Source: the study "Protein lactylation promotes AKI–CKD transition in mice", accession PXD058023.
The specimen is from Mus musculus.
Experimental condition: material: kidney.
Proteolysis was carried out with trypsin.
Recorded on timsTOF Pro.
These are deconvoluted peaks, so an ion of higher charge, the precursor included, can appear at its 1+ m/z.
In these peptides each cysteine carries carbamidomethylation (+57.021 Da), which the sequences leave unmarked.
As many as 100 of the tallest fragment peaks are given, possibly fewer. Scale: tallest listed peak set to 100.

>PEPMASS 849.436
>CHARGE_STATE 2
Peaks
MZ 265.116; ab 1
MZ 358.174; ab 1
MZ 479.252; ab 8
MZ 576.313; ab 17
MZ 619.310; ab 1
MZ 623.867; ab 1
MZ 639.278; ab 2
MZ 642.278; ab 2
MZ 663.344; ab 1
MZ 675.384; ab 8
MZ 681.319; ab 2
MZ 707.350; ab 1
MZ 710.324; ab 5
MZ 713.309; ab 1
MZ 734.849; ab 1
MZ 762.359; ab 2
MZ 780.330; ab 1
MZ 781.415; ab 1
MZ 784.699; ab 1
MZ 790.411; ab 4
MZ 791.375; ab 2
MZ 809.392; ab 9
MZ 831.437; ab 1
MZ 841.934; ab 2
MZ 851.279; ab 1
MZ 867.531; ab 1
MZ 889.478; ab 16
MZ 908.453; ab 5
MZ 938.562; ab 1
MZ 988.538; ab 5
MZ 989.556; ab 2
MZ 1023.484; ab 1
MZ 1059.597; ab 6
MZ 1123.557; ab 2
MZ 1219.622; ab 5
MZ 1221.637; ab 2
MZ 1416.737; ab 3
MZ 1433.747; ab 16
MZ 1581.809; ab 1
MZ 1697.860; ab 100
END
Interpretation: TYK(+86.04)CAVVDVPFGGAK
Probability: 90%
Not ruled out: none found
PTMs: hydroxyisobutyrylation on K3
Calculated monoisotopic mass: 1696.8494 Da
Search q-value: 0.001
Protein: Glutamate dehydrogenase 1, mitochondrial (Glud1, P26443)
Position in protein: 169-183
Measured neutral mass: 1696.857 Da
Peptide ends: one end was not made by the enzyme
Residues whose order the peaks leave open: T1-Y2, F11-K15
Identified fragments: 265.116 is b2 | 479.252 is b3 | 576.313 is y6 | 639.278 is b4 | 675.384 is y7 | 710.324 is b5 | 790.411 is y8 | 791.375 is b6-H2O | 809.392 is b6 | 889.478 is y9 | 908.453 is b7 | 988.538 is y10 | 1023.484 is b8 | 1059.597 is y11 | 1219.622 is b10 | 1416.737 is y13-NH3 | 1433.747 is y13 | 1697.860 is precursor